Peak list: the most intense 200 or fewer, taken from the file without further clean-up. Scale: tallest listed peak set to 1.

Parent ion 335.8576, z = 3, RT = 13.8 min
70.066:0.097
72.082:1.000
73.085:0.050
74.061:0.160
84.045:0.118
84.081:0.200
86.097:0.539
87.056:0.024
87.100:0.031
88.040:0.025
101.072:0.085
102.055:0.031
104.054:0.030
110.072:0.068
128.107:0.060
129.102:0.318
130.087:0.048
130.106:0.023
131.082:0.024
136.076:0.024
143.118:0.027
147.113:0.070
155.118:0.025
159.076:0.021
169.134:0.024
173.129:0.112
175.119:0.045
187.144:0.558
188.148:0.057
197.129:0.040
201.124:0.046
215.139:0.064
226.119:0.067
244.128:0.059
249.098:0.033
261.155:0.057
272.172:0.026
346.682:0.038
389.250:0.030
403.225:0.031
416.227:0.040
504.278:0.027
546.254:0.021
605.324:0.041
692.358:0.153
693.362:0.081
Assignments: 147.11 (y1+ +K), 74.06 (y1++), 261.16 (y2+ +N), 131.08 (y2++), 389.25 (y3+ +K), 504.28 (y4+ +D), 605.32 (y5+ +T), 692.36 (y6+ +S), 346.68 (y6++), 403.23 (y7++ +L), 201.12 (b2+ +VT), 129.10 (y1-H2O+), 130.09 (y1-NH3+), 244.13 (y2-NH3+), 173.13 (a2+), 187.14 (int TL-CO), 197.13 (int TL-H2O), 215.14 (int TL), 72.08 (imm V), 84.08 (imm K-NH3), 86.10 (imm L/I), 87.06 (imm N), 88.04 (imm D), 73.09 (imm V iso1), 87.10 (imm L/I iso1), 130.11 (y1-H2O+ iso1), 188.15 (int TL-CO iso1), 693.36 (y6+ iso1)
Peptide matches:
1. VTLSTDKNK (prob. 99%)
Precursor mass error: +0.7 ppm
Bond coverage: 7 of 8
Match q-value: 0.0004
Protein: Isoleucine--tRNA ligase, cytoplasmic (IARS1, P41252)
Protein's organism: Homo sapiens

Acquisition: The sample was sourced from Homo sapiens. Sample details: strain: SW1353; material: isolated ribosomes (cytoplasmic fraction); treatment: control (medium refresh); time: 3 days; medium: DMEM high glucose with 10% fetal calf serum; extract: sucrose cushion ribosome pellet. enzyme=trypsin. Source instrument: Q Exactive HF.